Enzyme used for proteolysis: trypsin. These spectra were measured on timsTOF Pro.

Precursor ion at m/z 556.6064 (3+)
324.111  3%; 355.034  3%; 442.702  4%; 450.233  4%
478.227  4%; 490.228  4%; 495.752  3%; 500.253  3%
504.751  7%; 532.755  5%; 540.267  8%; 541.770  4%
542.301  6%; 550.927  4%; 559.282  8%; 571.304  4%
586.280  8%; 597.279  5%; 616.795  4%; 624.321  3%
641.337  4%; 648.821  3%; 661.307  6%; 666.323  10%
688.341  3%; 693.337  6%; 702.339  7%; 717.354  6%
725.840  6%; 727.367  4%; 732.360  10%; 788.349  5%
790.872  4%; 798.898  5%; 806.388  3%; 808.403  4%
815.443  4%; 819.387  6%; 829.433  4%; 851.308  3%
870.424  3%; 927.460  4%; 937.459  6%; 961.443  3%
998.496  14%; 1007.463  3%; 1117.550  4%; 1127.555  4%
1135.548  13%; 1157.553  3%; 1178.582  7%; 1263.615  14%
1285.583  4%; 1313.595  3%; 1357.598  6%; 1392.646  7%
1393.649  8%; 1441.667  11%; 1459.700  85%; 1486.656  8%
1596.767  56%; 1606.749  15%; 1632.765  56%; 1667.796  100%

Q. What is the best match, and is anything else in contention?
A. AHGAVDRAASAAGAGEEK
ID confidence: confident, 99%

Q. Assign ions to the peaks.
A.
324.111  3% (unknown); 355.034  3% (unknown); 442.702  4% (unknown); 450.233  4% (unknown)
478.227  4% (unknown); 490.228  4% (unknown); 495.752  3% (unknown); 500.253  3% (unknown)
504.751  7% (unknown); 532.755  5% (unknown); 540.267  8% (unknown); 541.770  4% (unknown)
542.301  6% (unknown); 550.927  4% (precursor-NH3^3); 559.282  8% (y12^2); 571.304  4% (unknown)
586.280  8% (unknown); 597.279  5% (unknown); 616.795  4% (y13^2); 624.321  3% (unknown)
641.337  4% (unknown); 648.821  3% (unknown); 661.307  6% (y7); 666.323  10% (y14^2)
688.341  3% (unknown); 693.337  6% (y15-NH3^2); 702.339  7% (unknown); 717.354  6% (unknown)
725.840  6% (unknown); 727.367  4% (unknown); 732.360  10% (y8); 788.349  5% (unknown)
790.872  4% (unknown); 798.898  5% (y17^2); 806.388  3% (unknown); 808.403  4% (unknown)
815.443  4% (unknown); 819.387  6% (y9); 829.433  4% (unknown); 851.308  3% (unknown)
870.424  3% (unknown); 927.460  4% (unknown); 937.459  6% (unknown); 961.443  3% (y11)
998.496  14% (unknown); 1007.463  3% (unknown); 1117.550  4% (y12); 1127.555  4% (unknown)
1135.548  13% (b13); 1157.553  3% (unknown); 1178.582  7% (unknown); 1263.615  14% (b15)
1285.583  4% (unknown); 1313.595  3% (unknown); 1357.598  6% (unknown); 1392.646  7% (b16)
1393.649  8% (b16+i); 1441.667  11% (y16-H2O); 1459.700  85% (y16); 1486.656  8% (unknown)
1596.767  56% (y17); 1606.749  15% (unknown); 1632.765  56% (unknown); 1667.796  100% (precursor)

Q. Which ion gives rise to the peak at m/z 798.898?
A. The peak at m/z 798.898 is y17^2: the last 17 residues (HGAVDRAASAAGAGEEK), charge 2+.

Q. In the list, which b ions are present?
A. b13, b15 and b16.

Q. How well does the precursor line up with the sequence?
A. The error is -3.0 ppm, given a calculated m/z of 556.6080.

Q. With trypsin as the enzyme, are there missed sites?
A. Uncut after R7; total 1.